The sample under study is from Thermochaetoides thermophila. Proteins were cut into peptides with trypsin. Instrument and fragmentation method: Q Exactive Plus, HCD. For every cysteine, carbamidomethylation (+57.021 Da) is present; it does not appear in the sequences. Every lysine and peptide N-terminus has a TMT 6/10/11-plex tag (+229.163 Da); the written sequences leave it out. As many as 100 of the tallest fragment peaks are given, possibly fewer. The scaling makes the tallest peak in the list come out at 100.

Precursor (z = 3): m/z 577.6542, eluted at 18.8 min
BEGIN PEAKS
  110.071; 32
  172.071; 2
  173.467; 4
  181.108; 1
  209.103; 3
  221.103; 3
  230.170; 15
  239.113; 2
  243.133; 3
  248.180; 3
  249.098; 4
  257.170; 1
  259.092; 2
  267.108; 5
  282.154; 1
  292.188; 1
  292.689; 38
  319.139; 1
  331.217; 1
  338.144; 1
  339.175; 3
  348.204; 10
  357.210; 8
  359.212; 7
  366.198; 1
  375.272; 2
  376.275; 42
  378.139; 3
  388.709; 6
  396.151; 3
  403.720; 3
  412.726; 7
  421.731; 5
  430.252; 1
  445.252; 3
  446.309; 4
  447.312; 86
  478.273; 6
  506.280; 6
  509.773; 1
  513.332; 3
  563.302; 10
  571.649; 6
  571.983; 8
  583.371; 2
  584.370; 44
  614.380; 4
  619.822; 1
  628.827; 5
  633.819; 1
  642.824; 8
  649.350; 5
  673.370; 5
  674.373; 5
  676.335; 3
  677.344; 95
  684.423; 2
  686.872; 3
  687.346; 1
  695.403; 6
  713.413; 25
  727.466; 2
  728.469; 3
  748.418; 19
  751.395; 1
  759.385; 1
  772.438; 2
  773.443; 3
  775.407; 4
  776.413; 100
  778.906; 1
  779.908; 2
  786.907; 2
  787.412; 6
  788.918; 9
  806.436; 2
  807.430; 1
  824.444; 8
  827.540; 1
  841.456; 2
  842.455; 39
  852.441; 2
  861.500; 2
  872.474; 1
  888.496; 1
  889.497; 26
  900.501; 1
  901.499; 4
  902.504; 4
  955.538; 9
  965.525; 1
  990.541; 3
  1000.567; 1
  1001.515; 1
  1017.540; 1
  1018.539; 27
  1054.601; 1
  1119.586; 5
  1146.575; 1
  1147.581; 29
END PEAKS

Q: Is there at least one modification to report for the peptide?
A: No, there is none to report.

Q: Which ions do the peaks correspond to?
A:
y1	376.275
y2	447.312
y3	584.370
y3^2	292.689
y4	713.413
y4^2	357.210
y5	842.455
y5^2	421.731
y6	955.538
y6^2	478.273
y7	1054.601
y10^2	686.872
b1	359.212
b2	506.280
b3	563.302
b4	677.344
b5	776.413
b6	889.497
b7	1018.539
b8	1147.581
b9^2	642.824
y4-H2O	695.403
y4-H2O^2	348.204
y5-H2O	824.444
y5-H2O^2	412.726
b5-NH3	759.385
b6-NH3	872.474
b7-NH3	1001.515
b9-H2O^2	633.819
a1	331.217
a4	649.350
a5	748.418
a6	861.500
a7	990.541
a8	1119.586
prec-H2O^3	571.649
prec-NH3^3	571.983
int. GN	172.071
int. HA-CO	181.108
int. HA	209.103
int. EH-CO	239.113
int. IE	243.133
int. EH-H2O	249.098
int. EE	259.092
int. EH	267.108
int. FGN	319.139
int. EHA	338.144
int. EEH-H2O	378.139
int. EEH	396.151
imm(H)	110.071
whole tag	230.170

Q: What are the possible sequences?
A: EFGNVIEEHAK [very high, 99%]

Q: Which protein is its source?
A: Methionine aminopeptidase (CTHT_0017810, G0S2M9, Chaetomium thermophilum), residues 225 to 235.

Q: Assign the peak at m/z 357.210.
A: m/z 357.210 is assigned as y4^2, that is, the last 4 residues (EHAK), charge 2+.

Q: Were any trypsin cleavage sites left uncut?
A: The peptide contains none.